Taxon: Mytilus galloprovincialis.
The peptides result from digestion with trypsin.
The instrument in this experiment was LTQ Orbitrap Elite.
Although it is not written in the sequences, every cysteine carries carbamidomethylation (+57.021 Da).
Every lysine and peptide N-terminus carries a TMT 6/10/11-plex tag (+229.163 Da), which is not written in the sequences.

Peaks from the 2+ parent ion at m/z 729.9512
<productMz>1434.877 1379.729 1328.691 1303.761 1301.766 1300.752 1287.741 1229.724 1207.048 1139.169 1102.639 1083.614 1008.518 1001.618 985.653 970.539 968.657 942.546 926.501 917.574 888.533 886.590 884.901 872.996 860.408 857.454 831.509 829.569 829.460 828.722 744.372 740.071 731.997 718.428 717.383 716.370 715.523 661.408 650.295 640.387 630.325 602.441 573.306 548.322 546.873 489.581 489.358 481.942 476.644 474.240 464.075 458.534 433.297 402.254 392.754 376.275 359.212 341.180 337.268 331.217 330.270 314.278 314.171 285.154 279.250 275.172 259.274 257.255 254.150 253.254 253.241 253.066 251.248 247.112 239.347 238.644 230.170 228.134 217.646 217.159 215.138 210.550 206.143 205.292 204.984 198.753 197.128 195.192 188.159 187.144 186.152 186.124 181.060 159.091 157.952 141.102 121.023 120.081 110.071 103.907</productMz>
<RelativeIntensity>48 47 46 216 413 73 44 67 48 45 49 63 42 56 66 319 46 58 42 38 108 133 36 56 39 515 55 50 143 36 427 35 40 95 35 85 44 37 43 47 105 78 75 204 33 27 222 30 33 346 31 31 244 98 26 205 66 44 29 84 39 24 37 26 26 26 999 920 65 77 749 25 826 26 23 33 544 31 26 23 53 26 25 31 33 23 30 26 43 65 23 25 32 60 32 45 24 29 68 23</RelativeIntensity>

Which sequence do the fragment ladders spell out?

Precursor: m/z 729.9512; charge: 2+; neutral mass: 1457.888 Da.

y ladder, starting at 19.018 for water plus a proton, read from the C-terminus:
y1 376.275: +357.257 = K(+229.16)
y2 489.358: +113.083 = L/I
y3 602.441: +113.083 = L/I
y4 715.523: +113.082 = L/I
y5 829.569: +114.046 = N
y6 886.590: +57.021 = G
y7 985.653: +99.063 = V
Remainder from the last y ion to MH+: 473.24 = a gap that may be D + E, or M(+15.99) + P, after taking off the terminal +229.16 (this step gives no order)

Take a proton (1.007) as the start and read the b series from the N-terminus:
b1 359.212: +358.205 = E with the terminal +229.16
b2 474.240: +115.028 = D
b3 573.306: +99.066 = V
b4 630.325: +57.019 = G
b5 744.372: +114.047 = N
b6 857.454: +113.082 = L/I
b7 970.539: +113.085 = L/I
b8 1083.614: +113.075 = L/I
End of the b ladder to MH+ - H2O: 357.27 = K(+229.16)

The peptide matched here is EDVGNLILK; its mass is calculated as 1457.886 Da. Caveat: nothing in these steps tells L from I.

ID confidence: confident
Marked peaks:
m/z 230.170: intact tag
m/z 857.454: b6
m/z 744.372: b5
m/z 474.240: b2
m/z 970.539: b7
m/z 489.358: y2
m/z 376.275: y1
m/z 829.460: a6
m/z 886.590: y6
m/z 630.325: b4
m/z 716.370: a5
m/z 331.217: a1
m/z 602.441: y3
m/z 573.306: b3
m/z 985.653: y7
m/z 359.212: b1
m/z 1083.614: b8
m/z 942.546: a7
m/z 829.569: y5
m/z 715.523: y4
m/z 285.154: int(GNL)